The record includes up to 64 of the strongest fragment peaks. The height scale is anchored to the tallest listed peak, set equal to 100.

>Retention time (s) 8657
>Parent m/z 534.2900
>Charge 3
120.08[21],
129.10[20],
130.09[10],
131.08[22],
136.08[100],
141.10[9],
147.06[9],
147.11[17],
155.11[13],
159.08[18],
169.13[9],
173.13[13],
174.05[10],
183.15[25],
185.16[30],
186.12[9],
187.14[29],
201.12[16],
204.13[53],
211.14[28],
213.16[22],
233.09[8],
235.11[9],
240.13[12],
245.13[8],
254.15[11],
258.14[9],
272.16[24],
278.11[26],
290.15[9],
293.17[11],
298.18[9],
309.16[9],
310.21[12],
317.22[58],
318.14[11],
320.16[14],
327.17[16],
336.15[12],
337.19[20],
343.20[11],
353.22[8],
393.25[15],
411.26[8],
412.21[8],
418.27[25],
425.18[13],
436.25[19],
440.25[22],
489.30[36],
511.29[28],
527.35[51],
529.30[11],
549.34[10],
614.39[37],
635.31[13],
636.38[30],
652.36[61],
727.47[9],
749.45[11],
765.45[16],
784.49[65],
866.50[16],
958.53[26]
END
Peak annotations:
* 147.11 = y1
* 204.13 = y2
* 317.22 = y3
* 418.27 = y4
* 489.30 = y5
* 652.36 = y6
* 765.45 = y7
* 866.50 = y8
* 278.11 = b2
* 425.18 = b3
* 635.31 = b5
* 129.10 = y1-H2O
* 130.09 = y1-NH3
* 186.12 = y2-H2O
* 201.12 = y4-NH3^2
* 254.15 = TLG-H2O internal
* 272.16 = TLG internal
* 310.21 = PLV internal
* 318.14 = YAT-H2O internal
* 336.15 = YAT internal
* 343.20 = ATLG internal
* 411.26 = PLVT internal
* 120.08 = Imm-F
* 136.08 = Imm-Y
Top hit: YNFPLVTLYATLGK as its M+1 isotope - 80% / YN(deam)FPLVTLYATLGK - 5%
Deamidation and a 13C precursor both add about 1 Da.
Protein match: Long-chain-fatty-acid--CoA ligase 4 (ACSL4, O60488) | Measured neutral mass: 1599.848 Da (M+1 peak)

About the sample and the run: Source species: Homo sapiens. Experimental condition: run type: fraction series; strain: HEK293; material: cells; dose: 1 mg peptide; fraction: 06. Proteins were digested with trypsin. Fragmented by HCD.